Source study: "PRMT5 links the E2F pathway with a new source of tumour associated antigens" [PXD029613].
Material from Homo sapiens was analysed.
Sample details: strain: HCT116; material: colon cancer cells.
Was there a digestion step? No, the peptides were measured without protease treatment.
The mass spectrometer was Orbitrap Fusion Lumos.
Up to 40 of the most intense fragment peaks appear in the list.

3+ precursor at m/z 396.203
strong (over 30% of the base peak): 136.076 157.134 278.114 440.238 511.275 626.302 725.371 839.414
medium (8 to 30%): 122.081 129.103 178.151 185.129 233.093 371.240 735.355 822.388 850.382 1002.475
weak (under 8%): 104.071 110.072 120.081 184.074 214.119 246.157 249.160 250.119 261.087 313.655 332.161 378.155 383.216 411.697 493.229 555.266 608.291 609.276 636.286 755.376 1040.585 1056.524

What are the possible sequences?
{"ALYNVDAGHRA": 0.99}

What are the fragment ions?
y2	246.157
y3	383.216
y4	440.238
y5	511.275
y6	626.302
y6^2	313.655
y7	725.371
y8	839.414
y9	1002.475
b2	185.129
y6-H2O	608.291
y6-NH3	609.276
y8-NH3	822.388
y8-NH3^2	411.697
y9-NH3^2	493.229
a2	157.134
int(NV)	214.119
int(YN-CO)	250.119
int(YN)	278.114
Imm-H	110.072
Imm-Y	136.076

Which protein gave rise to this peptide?
Prohibitin 1 (PHB1, P35232), residues 26 to 36.

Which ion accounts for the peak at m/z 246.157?
Ion: y2. m/z: 246.157. Corresponds to the last 2 residues (RA), charge 1+.

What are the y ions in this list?
y2, y3, y4, y5, y6, y7, y8 and y9.